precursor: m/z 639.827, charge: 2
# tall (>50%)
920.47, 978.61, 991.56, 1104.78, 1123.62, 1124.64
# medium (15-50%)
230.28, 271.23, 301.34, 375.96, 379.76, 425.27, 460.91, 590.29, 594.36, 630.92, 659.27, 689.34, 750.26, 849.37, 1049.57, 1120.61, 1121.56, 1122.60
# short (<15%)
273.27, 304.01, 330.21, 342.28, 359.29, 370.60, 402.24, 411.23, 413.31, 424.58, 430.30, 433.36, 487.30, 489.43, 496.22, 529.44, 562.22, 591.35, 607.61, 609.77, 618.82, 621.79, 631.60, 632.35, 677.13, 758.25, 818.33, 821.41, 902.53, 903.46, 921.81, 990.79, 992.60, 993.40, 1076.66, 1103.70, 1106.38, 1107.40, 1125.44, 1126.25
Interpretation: [TMT6plex]-AC[Carbamidomethyl]EC[Carbamidomethyl]VAALR [0.99]
Matched intensity: 51%
Backbone bonds with an ion: 8 of 8
Protein's organism: Paratrimastix pyriformis
Measured neutral mass: 1277.639 Da
Order not fixed by the main ion series: none
Marked peaks: 271.23: y2-NH3, 273.27: a1, 301.34: b1, 342.28: y3-NH3, 359.29: y3, 413.31: y4-NH3, 430.30: y4, 433.36: a2, 529.44: y5, 562.22: a3, 590.29: b3, 591.35: b3 iso1, 630.92: p-H2O²⁺, 689.34: y6, 750.26: b4, 818.33: y7, 821.41: a5, 849.37: b5, 902.53: b6-H2O, 920.47: b6, 978.61: y8, 991.56: b7, 992.60: b7 iso1, 1076.66: a8, 1104.78: b8

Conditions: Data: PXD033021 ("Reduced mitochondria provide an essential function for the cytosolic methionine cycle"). Sampled organism(s): Paratrimastix pyriformis. Sample conditions: material: cells; tmt channels: differential centrifugation subcellular fractions (LOPIT). Digested with trypsin. Spectra from Orbitrap Fusion, fragmentation method CID. The fragment scans are low resolution (about ±0.5 m/z).